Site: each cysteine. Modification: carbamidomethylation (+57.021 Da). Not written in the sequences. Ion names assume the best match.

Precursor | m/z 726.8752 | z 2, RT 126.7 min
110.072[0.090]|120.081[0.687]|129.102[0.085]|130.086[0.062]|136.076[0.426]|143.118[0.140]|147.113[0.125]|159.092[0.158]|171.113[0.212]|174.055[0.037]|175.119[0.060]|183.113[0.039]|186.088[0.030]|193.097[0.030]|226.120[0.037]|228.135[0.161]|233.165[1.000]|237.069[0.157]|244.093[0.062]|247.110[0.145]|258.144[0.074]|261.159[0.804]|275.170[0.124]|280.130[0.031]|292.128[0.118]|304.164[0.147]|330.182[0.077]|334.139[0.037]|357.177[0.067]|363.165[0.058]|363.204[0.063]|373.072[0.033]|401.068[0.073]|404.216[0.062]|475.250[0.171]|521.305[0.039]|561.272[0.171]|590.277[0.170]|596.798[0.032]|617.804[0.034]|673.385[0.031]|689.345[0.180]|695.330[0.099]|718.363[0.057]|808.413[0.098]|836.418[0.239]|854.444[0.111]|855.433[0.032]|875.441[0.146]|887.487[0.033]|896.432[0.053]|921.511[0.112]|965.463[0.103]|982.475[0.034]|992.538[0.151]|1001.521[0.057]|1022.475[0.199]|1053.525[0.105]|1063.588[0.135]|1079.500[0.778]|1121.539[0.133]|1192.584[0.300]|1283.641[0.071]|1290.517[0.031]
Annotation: y1 +K (147.113) | y3 +GA (275.170) | y4 +E (404.216) | y5 +A (475.250) | y6 +D (590.277) | y7 +V (689.345) | y8 +F (836.418) | y9 +E (965.463) | y10 +G (1022.475) | y11 +G (1079.500) | y12 +I (1192.584) | y12++ (596.798) | b2 +LF (261.159) | y1-H2O (129.102) | y1-NH3 (130.086) | y3-NH3 (258.144) | a2 (233.165) | p-NH3++ (718.363) | int(IG-CO) (143.118) | int(IG) (171.113) | int(IGG) (228.135) | int(GGE) (244.093) | int(GEF) (334.139) | int(IGGE) (357.177) | Imm-F (120.081)
Best candidate: LFIGGEFVDAEGAK (confidence 99%)
Mods: none; Elemental formula: C67H101N15O21; Theoretical neutral mass: 1451.7296 Da; Mass error: +4.3 ppm; Share of listed intensity explained: 63%; Protein: Cytosolic 10-formyltetrahydrofolate dehydrogenase (ALDH1L1, O75891); Organism: Homo sapiens; Observed mass: 1451.736 Da; Order taken from the database: L1-F2, G12-A13

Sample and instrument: Origin (species): Homo sapiens. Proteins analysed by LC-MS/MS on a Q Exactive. Sample conditions: method: Q Exactive, LC-MS/MS. Which fragmentation method? HCD.